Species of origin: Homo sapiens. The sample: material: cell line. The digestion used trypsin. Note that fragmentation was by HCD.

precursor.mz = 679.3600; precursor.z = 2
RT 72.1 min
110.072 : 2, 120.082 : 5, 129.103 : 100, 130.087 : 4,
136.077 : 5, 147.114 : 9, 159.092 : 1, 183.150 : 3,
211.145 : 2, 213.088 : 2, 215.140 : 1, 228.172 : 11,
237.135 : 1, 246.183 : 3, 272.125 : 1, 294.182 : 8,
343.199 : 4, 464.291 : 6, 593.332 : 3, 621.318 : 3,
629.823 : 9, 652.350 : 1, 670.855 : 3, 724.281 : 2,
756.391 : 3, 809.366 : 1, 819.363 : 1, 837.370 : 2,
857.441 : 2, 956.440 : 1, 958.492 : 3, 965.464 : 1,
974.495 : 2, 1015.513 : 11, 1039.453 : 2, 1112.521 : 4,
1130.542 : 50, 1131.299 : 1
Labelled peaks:
147.114  y1
294.182  y2
464.291  y4
593.332  y5
756.391  y6
857.441  y7
958.492  y8
1015.513  y9
1130.542  y10
629.823  y11^2
228.172  b2
343.199  b3
129.103  y1-H2O
130.087  y1-NH3
211.145  b2-NH3
120.082  F immonium
136.077  Y immonium
Proposed sequence: VKN[+0.9840]GTTYEGIFK
Match probability: 0.99
Modifications: deamidation on N3 | Chemical formula: C62H96N14O20 | Calculated monoisotopic mass: 1356.6925 Da | Precursor error: +9.5 ppm | Bond coverage: 10 of 11 | Neutral mass: 1356.705 Da | Order not fixed by the main ion series: G9-I10